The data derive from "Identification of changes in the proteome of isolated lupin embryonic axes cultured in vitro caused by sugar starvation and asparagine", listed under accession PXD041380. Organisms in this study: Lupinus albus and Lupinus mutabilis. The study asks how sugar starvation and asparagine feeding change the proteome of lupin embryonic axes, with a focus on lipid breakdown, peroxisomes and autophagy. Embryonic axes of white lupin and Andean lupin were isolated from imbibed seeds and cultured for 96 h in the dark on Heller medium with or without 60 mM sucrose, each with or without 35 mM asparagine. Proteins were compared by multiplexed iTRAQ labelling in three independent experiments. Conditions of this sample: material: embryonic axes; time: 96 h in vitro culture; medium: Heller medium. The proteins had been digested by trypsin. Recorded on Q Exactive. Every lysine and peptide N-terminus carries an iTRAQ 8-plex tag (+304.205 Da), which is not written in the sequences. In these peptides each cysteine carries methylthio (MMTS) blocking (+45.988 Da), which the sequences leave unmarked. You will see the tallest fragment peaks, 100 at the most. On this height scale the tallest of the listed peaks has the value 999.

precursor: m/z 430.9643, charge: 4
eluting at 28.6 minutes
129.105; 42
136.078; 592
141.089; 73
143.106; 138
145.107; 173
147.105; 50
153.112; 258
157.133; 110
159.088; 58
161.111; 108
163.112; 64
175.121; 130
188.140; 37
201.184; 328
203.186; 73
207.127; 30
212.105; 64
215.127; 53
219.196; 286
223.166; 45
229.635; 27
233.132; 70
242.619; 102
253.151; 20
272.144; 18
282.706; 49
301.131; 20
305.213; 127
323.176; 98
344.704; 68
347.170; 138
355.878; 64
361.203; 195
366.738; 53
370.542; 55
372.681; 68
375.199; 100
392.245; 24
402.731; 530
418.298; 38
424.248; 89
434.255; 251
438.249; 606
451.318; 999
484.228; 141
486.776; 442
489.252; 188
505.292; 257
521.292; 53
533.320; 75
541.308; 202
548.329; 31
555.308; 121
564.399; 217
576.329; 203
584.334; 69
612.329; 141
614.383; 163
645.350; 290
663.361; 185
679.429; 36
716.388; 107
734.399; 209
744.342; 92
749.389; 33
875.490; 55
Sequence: SGYHIDPYHGDR
Confidence: confident, 99%
PTMs: only the fixed ones
Formula: C69[13C]7H109N22[15N]O23
Error: +0.5 ppm
Explained intensity: 20%
Bond coverage: 7 of 11
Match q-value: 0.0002
Neutral mass: 1719.828 Da
Stretches of unproven order: G2-Y3, I5-D6, P7-Y8, G10-D11
Fragment ions: 175.121 = y(1) | 347.170 = y(3) | 484.228 = y(4) | 242.619 = y(4)++ | 744.342 = y(6) | 372.681 = y(6)++ | 392.245 = b(1) | 612.329 = b(3) | 749.389 = b(4) | 375.199 = b(4)++ | 489.252 = b(6)++ | 584.334 = a(3) | 136.078 = imm. Y | 305.213 = whole tag